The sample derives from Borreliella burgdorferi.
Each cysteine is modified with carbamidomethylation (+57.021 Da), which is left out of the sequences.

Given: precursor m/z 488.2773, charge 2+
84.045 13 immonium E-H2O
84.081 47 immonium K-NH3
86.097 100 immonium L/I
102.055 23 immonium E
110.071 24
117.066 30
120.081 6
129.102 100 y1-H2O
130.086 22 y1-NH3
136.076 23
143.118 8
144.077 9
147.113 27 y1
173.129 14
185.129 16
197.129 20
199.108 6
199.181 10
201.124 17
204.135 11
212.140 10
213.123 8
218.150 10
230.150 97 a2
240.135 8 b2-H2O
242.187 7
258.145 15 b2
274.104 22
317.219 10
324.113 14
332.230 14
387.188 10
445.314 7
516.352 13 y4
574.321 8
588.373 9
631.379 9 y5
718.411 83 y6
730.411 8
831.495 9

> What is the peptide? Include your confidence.
KESN(deam)IQKK
How sure: 0.95